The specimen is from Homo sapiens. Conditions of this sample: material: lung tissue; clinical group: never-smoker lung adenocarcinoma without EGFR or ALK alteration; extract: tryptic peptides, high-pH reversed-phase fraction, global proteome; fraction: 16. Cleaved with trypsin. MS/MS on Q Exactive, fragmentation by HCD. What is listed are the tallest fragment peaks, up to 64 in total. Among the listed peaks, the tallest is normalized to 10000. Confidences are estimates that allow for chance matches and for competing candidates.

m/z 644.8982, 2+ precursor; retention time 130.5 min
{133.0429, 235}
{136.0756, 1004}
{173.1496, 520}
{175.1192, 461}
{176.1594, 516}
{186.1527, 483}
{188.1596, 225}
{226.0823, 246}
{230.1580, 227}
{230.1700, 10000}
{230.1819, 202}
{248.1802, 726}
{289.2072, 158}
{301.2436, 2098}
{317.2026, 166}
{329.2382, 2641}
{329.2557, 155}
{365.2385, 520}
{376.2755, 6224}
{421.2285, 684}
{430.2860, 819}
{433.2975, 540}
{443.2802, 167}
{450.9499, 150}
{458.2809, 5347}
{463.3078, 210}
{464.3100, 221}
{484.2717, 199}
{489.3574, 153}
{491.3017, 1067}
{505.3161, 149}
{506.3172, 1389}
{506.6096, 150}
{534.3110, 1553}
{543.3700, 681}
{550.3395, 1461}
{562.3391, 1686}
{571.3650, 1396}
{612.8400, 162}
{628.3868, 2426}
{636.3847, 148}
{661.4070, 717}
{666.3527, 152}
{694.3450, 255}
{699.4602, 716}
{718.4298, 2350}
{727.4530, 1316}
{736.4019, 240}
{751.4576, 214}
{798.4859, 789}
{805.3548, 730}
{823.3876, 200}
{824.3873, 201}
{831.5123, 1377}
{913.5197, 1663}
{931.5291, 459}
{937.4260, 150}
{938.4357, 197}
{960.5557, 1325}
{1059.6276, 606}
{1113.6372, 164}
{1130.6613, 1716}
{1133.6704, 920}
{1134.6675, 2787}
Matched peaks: 376.28: y1, 491.30: y2, 562.34: y3, 661.41: y4, 718.43: y5, 831.51: y6, 960.56: y7, 329.24: b1, 458.28: b2, 571.37: b3, 628.39: b4, 727.45: b5, 798.49: b6, 913.52: b7, 301.24: a1, 430.29: a2, 543.37: a3, 699.46: a5, 636.38: prec-NH3²⁺, 230.17: intact tag
Top hit: [TMT6plex]-VEIGVADK[TMT6plex], probability 99%
Mass error: +1.1 ppm; Explained intensity: 67%; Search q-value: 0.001; Measured neutral mass: 1287.782 Da; Cleavage: one end was not made by the enzyme; Order taken from the database: none